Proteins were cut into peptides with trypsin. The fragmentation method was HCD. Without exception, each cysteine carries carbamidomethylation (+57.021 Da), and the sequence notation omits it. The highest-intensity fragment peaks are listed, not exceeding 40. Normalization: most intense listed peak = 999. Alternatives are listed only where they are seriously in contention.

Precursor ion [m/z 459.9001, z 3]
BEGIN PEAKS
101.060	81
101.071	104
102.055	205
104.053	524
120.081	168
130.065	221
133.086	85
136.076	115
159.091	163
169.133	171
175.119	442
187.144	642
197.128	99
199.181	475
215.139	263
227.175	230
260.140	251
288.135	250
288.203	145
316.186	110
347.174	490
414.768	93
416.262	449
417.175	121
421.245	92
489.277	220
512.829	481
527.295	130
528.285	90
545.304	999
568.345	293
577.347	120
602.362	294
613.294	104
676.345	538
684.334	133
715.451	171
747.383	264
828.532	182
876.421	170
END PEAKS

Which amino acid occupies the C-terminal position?
Arginine, i.e. R.

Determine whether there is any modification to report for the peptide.
No, none to report.

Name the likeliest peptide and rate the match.
TLTWEAMEQIR 0.99

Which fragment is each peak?
| m/z | ion |
|---|---|
| 175.119 | y1 |
| 288.203 | y2 |
| 416.262 | y3 |
| 545.304 | y4 |
| 676.345 | y5 |
| 747.383 | y6 |
| 876.421 | y7 |
| 215.139 | b2 |
| 316.186 | b3 |
| 527.295 | y4-H2O |
| 197.128 | b2-H2O |
| 613.294 | b5-H2O |
| 684.334 | b6-H2O |
| 187.144 | a2 |
| 260.140 | int. TW-CO |
| 288.135 | int. TW |
| 417.175 | int. TWE |
| 101.071 | immonium Q |
| 102.055 | immonium E |
| 104.053 | immonium M |
| 159.091 | immonium W |
Probably co-isolated: LLEPVLLLGKER/3 at m/z 460.63, with b2 227.175, y4 489.277, y5 602.362, y6 715.451, y7 828.532